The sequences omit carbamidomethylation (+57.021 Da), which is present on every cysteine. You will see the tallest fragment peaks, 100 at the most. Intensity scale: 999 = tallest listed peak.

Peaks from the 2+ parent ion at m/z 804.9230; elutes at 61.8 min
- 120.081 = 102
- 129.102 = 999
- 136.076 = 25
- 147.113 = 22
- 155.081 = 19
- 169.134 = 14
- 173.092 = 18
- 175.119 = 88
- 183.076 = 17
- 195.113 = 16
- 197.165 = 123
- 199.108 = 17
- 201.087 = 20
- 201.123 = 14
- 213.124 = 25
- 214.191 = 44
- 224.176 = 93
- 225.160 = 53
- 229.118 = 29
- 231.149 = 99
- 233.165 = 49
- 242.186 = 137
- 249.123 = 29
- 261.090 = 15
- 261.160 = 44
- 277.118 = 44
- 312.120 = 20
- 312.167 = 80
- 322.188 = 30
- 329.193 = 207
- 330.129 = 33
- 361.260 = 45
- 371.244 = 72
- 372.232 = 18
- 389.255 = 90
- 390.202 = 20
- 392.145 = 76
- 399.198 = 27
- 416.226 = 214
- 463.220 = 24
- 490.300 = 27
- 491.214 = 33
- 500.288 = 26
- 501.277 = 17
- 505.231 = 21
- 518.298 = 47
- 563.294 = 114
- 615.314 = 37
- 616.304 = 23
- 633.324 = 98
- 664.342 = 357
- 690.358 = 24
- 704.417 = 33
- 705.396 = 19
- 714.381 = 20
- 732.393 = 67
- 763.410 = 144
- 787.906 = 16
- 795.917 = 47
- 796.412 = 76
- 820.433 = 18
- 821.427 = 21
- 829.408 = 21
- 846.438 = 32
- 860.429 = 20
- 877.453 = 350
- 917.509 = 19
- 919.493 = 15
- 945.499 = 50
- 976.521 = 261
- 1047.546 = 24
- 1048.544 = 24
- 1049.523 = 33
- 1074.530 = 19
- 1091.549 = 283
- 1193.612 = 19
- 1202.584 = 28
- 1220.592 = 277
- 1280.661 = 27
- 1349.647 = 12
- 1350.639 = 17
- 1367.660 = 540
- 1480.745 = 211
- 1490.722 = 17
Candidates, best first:
1. KLFEDVNVTFSPGR [0.99]
PTMs: none | Molecular formula: C73H113N19O22 | Calculated monoisotopic mass: 1607.8308 Da | Mass error: +0.4 ppm | Bonds covered: 12 of 13 | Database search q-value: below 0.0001 | Protein match: Probable ATP-binding protein YbiT (MXAN_4586, Q1D3L9) | Observed mass: 1607.831 Da | Residues the ladder does not order: P12-G13
Fragment annotation: y1 at 175.119; y3 at 329.193; y4 at 416.226; y5 at 563.294; y6 at 664.342; y7 at 763.410; y8 at 877.453; y9 at 976.521; y10 at 1091.549; y11 at 1220.592; y12 at 1367.660; y13 at 1480.745; b2 at 242.186; b3 at 389.255; b4 at 518.298; b5 at 633.324; b6 at 732.393; b7 at 846.438; b8 at 945.499; b10 at 1193.612; b11 at 1280.661; y3-NH3 at 312.167; y4-NH3 at 399.198; y8-NH3 at 860.429; y10-NH3 at 1074.530; y11-H2O at 1202.584; y12-H2O at 1349.647; y12-NH3 at 1350.639; b2-H2O at 224.176; b2-NH3 at 225.160; b3-H2O at 371.244; b3-NH3 at 372.232; b4-H2O at 500.288; b5-H2O at 615.314; b5-NH3 at 616.304; b6-H2O at 714.381; b7-NH3 at 829.408; a2 at 214.191; a3 at 361.260; a4 at 490.300; a8 at 917.509; p-H2O++ at 795.917; p-NH3++ at 796.412; internal PG at 155.081; internal VT at 201.123; internal LF-CO at 233.165; internal TF at 249.123; internal LF at 261.160; internal FE at 277.118; internal LFE at 390.202; internal FED at 392.145; internal FEDV at 491.214; internal LFED at 505.231; imm F at 120.081

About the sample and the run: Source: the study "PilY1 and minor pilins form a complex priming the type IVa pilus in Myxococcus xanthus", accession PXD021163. The sample derives from Myxococcus xanthus DK 1622. Sample conditions: strain: DK1622 derivative. The proteins had been digested by trypsin. MS instrument: Q Exactive.